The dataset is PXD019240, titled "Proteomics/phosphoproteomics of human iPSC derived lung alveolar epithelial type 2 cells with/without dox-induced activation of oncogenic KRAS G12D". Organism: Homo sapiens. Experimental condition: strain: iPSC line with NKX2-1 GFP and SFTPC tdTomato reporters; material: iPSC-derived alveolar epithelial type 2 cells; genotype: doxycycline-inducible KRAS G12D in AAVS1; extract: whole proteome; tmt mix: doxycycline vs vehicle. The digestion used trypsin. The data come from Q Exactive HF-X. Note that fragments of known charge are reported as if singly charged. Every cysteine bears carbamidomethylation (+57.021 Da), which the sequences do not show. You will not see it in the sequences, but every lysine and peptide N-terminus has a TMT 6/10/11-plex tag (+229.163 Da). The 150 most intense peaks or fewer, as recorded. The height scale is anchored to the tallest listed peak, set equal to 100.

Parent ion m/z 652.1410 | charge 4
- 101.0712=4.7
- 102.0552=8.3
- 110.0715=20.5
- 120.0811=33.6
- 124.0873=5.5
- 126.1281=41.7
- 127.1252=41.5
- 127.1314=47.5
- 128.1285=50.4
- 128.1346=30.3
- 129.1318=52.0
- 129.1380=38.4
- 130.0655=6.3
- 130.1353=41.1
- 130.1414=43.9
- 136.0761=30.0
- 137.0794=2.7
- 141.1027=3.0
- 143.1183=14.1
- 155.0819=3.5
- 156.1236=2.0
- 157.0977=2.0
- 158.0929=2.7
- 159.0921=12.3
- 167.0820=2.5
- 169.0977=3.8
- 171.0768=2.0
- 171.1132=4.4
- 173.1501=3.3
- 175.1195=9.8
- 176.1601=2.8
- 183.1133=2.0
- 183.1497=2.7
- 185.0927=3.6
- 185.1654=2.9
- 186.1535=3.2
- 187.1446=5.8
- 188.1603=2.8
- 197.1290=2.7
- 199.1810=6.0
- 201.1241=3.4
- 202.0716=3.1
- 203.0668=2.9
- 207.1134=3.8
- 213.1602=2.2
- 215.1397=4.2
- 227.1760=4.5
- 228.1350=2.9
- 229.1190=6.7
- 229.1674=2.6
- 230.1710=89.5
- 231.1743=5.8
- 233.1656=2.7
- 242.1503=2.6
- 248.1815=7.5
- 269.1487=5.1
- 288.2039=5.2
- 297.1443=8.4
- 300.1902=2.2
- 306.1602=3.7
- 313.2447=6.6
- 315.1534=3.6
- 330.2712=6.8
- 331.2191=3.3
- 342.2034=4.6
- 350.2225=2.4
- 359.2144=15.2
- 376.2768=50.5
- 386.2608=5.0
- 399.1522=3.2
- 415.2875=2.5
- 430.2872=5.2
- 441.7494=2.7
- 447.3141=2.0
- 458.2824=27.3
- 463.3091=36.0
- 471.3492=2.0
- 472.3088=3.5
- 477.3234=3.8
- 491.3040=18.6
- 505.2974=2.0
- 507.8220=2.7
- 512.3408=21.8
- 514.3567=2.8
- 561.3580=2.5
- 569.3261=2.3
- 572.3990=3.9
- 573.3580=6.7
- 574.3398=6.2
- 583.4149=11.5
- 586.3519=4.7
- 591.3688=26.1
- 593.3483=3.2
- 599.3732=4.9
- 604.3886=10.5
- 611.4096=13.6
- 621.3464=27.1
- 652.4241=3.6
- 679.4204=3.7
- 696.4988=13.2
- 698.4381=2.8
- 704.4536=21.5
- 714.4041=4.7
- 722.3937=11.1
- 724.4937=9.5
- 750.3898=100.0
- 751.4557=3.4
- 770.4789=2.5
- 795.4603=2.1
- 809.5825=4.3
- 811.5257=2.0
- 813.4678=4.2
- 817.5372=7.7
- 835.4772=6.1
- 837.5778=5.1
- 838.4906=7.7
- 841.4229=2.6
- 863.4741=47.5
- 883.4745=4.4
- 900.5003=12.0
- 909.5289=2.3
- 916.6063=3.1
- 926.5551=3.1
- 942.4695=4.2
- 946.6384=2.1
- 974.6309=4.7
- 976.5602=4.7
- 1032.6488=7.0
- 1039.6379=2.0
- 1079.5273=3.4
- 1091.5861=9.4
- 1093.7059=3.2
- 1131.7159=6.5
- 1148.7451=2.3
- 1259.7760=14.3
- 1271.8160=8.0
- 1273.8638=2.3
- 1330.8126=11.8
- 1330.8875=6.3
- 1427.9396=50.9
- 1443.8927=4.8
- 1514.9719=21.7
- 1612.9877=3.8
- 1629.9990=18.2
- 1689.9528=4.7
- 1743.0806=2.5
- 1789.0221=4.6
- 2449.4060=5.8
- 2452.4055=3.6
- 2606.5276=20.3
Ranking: {"EVYELLDSPGKVLLQSK": 0.99}
Matched intensity: 71%; Precursor neutral mass: 2604.535 Da; Residues whose order the peaks leave open: none
Assignments:
750.3898,b(4)
230.1710,cleaved tag
129.1318,reporter
1427.9396,y(9)
376.2768,y(1)
128.1285,reporter
863.4741,b(5)
127.1314,reporter
130.1414,reporter
126.1281,reporter
127.1252,reporter
130.1353,reporter
129.1380,reporter
463.3091,y(2)
128.1346,reporter
136.0761,immonium Y
458.2824,b(2)
621.3464,b(3)
591.3688,y(3)
512.3408,PGK internal
1514.9719,y(10)
704.4536,y(4)
1629.9990,y(11)
359.2144,b(1)
611.4096,PGKV internal
722.3937,a(4)
724.4937,PGKVL internal
1091.5861,b(7)
102.0552,immonium E
817.5372,y(5)
229.1190,LD internal
573.3580,y(3)-H2O
1330.8875,y(8)
574.3398,y(3)-NH3
835.4772,a(5)
199.1810,LL-CO internal
231.1743,cleaved tag M+1
430.2872,a(2)
837.5778,PGKVLL internal
599.3732,SPGK internal
976.5602,b(6)
101.0712,immonium Q
1689.9528,b(11)
342.2034,LLD internal
1789.0221,b(12)
227.1760,LL internal
185.0927,SP internal
155.0819,PG internal
201.1241,LD-CO internal
331.2191,a(1)
593.3483,a(3)
916.6063,y(6)
203.0668,DS internal
185.1654,VL-CO internal
514.3567,GKV internal
137.0794,immonium Y M+1
242.1503,LQ internal
415.2875,GK internal
167.0820,SP-H2O internal
1743.0806,y(12)
1273.8638,y(7)
213.1602,VL internal
157.0977,SP-CO internal